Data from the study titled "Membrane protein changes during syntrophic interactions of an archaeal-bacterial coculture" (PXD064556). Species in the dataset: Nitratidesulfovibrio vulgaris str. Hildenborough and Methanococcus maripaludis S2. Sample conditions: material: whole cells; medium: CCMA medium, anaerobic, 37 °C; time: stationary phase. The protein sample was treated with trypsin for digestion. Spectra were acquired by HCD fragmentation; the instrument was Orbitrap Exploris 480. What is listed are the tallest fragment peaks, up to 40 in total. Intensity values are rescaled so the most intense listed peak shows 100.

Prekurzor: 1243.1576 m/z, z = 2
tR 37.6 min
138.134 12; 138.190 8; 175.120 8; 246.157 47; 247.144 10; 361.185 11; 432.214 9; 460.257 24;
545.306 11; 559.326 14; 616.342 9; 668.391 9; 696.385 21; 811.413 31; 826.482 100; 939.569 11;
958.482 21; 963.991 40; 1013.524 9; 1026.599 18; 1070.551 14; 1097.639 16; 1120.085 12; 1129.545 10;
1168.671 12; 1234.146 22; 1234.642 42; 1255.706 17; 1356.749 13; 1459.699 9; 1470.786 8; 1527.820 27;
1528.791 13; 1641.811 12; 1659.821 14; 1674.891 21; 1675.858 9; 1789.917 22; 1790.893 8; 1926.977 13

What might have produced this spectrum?
  VFVNVHDFGNTSAASIPLALADAR: almost certain

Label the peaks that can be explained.
175.120: y1, 246.157: y2, 247.144: b2, 361.185: y3, 460.257: b4, 545.306: y5, 559.326: b5, 616.342: y6, 668.391: a6, 696.385: b6, 811.413: b7, 826.482: y8, 939.569: y9, 958.482: b8, 963.991: y19 2+, 1013.524: y20 2+, 1026.599: y10, 1070.551: y21 2+, 1097.639: y11, 1120.085: y22 2+, 1129.545: b10, 1168.671: y12, 1234.146: prec-H2O 2+, 1234.642: prec-NH3 2+, 1255.706: y13, 1356.749: y14, 1459.699: b14, 1470.786: y15, 1527.820: y16, 1641.811: b16-H2O, 1659.821: b16, 1674.891: y17, 1789.917: y18, 1926.977: y19

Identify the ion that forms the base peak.
Ion: y8. m/z: 826.482. Corresponds to the last 8 residues (PLALADAR), charge 1+.

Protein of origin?
Beta-ketoacyl-[acyl-carrier-protein] synthase III (fabH, Q72CS6, Nitratidesulfovibrio vulgaris), residues 278 to 301.

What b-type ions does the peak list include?
b2, b4, b5, b6, b7, b8, b10, b14 and b16.